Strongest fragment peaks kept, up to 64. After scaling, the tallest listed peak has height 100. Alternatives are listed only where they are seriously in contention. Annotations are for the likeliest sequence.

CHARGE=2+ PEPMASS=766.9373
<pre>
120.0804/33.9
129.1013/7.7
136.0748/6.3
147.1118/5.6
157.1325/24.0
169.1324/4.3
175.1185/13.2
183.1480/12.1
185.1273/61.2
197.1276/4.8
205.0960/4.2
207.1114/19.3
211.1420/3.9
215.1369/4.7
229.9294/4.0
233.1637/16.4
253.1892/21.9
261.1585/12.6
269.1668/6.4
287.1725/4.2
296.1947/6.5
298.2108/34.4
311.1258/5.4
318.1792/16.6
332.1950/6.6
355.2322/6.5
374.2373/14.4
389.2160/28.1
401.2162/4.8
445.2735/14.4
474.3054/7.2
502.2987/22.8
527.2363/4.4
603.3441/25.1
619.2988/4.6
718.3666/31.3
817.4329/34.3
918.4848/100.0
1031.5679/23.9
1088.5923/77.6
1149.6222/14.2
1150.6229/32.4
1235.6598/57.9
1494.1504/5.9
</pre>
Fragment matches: 147.1118 = y1 +K, 374.2373 = y3 +NL, 603.3441 = y6 +SAA, 718.3666 = y7 +D, 817.4329 = y8 +V, 918.4848 = y9 +T, 1031.5679 = y10 +I, 1235.6598 = y12 +FG, 185.1273 = b2 +LA, 298.2108 = b3 +I, 445.2735 = b4 +F, 502.2987 = b5 +G, 1088.5923 = b11, 129.1013 = y1-H2O, 157.1325 = a2, 474.3054 = a5, 197.1276 = int(IT-H2O), 205.0960 = int(FG), 215.1369 = int(IT), 233.1637 = int(IF-CO), 261.1585 = int(IF), 318.1792 = int(IFG), 332.1950 = int(AIF), 389.2160 = int(AIFG), 120.0804 = imm F
Candidate: LAIFGITVDSAANLK (prob. 0.99)
Precursor error: -0.6 ppm
Share of listed intensity explained: 79%
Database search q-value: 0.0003
Protein's organism: Vibrio cholerae
Observed mass: 1531.860 Da
Stretches of unproven order: L1-A2, S10-A11, N13-L14

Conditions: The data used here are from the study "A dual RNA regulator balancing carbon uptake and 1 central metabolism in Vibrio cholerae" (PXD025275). The sample analysed here came from Vibrio cholerae O1 biovar El Tor str. N16961. Sample conditions: material: cell lysate immunoprecipitate; genotype: wild type with empty vector control; treatment: anti-FLAG pull-down; medium: LB; time: mid-log phase. The protein sample was treated with trypsin for digestion. Instrument: Q Exactive Plus; fragmentation: HCD.